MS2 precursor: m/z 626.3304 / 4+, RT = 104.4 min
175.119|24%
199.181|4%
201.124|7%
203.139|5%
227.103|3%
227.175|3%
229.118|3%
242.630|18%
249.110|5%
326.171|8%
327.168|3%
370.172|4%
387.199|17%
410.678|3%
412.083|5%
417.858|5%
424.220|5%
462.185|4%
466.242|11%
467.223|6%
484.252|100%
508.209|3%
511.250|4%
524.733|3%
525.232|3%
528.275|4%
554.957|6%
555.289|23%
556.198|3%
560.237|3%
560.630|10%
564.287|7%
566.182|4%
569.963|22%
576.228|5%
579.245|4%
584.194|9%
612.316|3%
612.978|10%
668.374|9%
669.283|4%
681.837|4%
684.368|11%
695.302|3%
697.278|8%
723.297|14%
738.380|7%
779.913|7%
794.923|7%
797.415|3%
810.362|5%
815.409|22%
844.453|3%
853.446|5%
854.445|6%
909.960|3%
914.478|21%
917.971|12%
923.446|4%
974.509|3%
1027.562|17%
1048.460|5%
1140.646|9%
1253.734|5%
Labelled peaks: y(1) +R 175.119 | y(3) +PD 387.199 | y(4) +P 484.252 | y(4)^2 242.630 | y(5) +A 555.289 | y(6) +L 668.374 | y(7) +E 797.415 | y(12)^2 681.837 | y(13)^2 +I 738.380 | y(14)^2 +L 794.923 | y(15)^2 +V 844.453 | b(5) 528.275 | b(7) +VG 684.368 | b(8) +M 815.409 | b(9) +V 914.478 | b(10) +L 1027.562 | b(11) +I 1140.646 | b(12) +L 1253.734 | b(15)^2 +PE(+21.98)G 779.913 | b(16)^2 +F 853.446 | b(17)^2 +E 917.971 | b(18)^2 +L 974.509 | y(3)-NH3 370.172 | y(4)-H2O 466.242 | y(4)-NH3 467.223 | b(5)-NH3 511.250 | int(LI-CO) 199.181 | int(DL-CO) 201.124 | int(LI) 227.175 | int(DL) 229.118 | int(PE(+21.98)GFEL) 695.302
Best hit: KGDLNVGMVLILPEGFELAPPDR plus a sodium ion in place of a proton (+21.982 Da), site not determined
Estimated probability: 90%
Protein match: Cytochrome f (petA, P23577) | Location: 97-119 | Precursor neutral mass: 2501.292 Da

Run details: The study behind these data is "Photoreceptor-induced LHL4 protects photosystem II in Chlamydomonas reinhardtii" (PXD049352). The sample derives from Chlamydomonas reinhardtii. Digestion: trypsin. The measurements were made on Orbitrap Exploris 480.